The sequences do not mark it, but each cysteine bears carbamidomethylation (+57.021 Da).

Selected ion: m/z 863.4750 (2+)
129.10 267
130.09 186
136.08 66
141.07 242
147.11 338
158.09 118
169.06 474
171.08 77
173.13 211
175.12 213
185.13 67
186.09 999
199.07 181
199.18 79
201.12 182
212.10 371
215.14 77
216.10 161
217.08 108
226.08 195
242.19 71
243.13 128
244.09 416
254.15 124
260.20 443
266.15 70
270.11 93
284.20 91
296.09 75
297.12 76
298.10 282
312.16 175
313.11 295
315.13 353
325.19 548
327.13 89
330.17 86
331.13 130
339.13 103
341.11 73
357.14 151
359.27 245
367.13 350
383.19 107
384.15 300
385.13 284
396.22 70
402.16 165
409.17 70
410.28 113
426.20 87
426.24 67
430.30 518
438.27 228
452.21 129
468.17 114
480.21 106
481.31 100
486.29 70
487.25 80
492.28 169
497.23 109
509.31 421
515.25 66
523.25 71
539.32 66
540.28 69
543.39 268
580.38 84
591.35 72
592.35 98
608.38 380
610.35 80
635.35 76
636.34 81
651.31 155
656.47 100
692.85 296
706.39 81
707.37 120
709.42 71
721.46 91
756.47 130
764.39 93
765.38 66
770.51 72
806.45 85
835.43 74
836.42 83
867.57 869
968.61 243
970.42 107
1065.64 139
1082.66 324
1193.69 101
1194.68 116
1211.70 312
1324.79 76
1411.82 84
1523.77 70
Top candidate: ANESLENTPNLLAVLK, very strong, 99%
Precursor mass error: +2.7 ppm
Bond coverage: 14 of 15
Taxon: Staphylococcus aureus
Measured neutral mass: 1724.935 Da
Order taken from the database: A1-N2
Fragment annotation: {"129.10": "y(1)-H2O", "130.09": "y(1)-NH3", "147.11": "y(1)", "158.09": "a(2)", "169.06": "b(2)-NH3", "173.13": "internal SL-CO", "185.13": "internal LA", "186.09": "b(2)", "199.07": "internal ES-H2O", "201.12": "internal SL", "212.10": "internal PN", "215.14": "internal LE-CO", "216.10": "internal NT", "217.08": "internal ES", "226.08": "internal NE-H2O", "242.19": "y(2)-H2O", "243.13": "internal LE", "244.09": "internal NE", "260.20": "y(2)", "284.20": "internal LAV", "297.12": "b(3)-H2O", "298.10": "b(3)-NH3", "312.16": "internal ESL-H2O", "313.11": "internal NES-H2O", "315.13": "b(3)", "325.19": "internal PNL", "330.17": "internal ESL", "331.13": "internal NES", "359.27": "y(3)", "384.15": "b(4)-H2O", "385.13": "b(4)-NH3", "402.16": "b(4)", "426.24": "internal TPNL", "430.30": "y(4)", "438.27": "internal PNLL", "487.25": "a(5)", "497.23": "b(5)-H2O", "509.31": "internal PNLLA", "515.25": "b(5)", "543.39": "y(5)", "608.38": "internal PNLLAV", "656.47": "y(6)", "770.51": "y(7)", "867.57": "y(8)", "968.61": "y(9)", "1065.64": "y(10)-NH3", "1082.66": "y(10)", "1193.69": "y(11)-H2O", "1194.68": "y(11)-NH3", "1211.70": "y(11)", "1324.79": "y(12)", "1411.82": "y(13)"}

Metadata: Material from Staphylococcus aureus was analysed. Sample details: strain: SA191REV (sequence type 239); material: cells; medium: LB. Digestion of the proteins employed trypsin. Measurements were performed with Q Exactive HF as the instrument.